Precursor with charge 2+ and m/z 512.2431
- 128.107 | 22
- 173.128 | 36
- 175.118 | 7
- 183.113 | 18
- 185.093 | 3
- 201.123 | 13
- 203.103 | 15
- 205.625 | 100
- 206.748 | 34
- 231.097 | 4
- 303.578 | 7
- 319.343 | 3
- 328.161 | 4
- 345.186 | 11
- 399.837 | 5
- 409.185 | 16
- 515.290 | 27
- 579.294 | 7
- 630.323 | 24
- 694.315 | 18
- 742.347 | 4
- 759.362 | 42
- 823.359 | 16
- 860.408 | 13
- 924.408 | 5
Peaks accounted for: 175.12: y_1 +R | 409.19: y_3 +SM[+15.9949] | 579.29: y_5 +GI | 694.32: y_6 +D | 823.36: y_7 +E | 924.41: y_8 +T | 201.12: b_2 +VT | 345.19: y_3-CH4SO | 515.29: y_5-CH4SO | 630.32: y_6-CH4SO | 759.36: y_7-CH4SO | 860.41: y_8-CH4SO | 183.11: b_2-H2O | 173.13: a_2
Leading candidate: VTEDGISM[+15.9949]R
Chance of being right: 0.99
PTMs: oxidation on M8; Chemical formula: C40H70N12O17S; Theoretical neutral mass: 1022.4703 Da; Protein's organism: Pyrococcus furiosus; Precursor neutral mass: 1022.472 Da

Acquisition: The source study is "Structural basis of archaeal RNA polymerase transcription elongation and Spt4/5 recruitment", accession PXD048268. In terms of species, the sample is from Pyrococcus furiosus. Experimental condition: strain: HisOnly; material: His-tag affinity eluate from cell lysate; genotype: plasmid expressing 6xHis-tag only; treatment: pulldown bait: His-tag only (control); time: 12 hours growth; medium: half-strength SME with yeast extract, peptone, pyruvate; setting: 95 °C, anaerobic. The proteins had been digested by trypsin. Spectra were acquired on Q Exactive HF.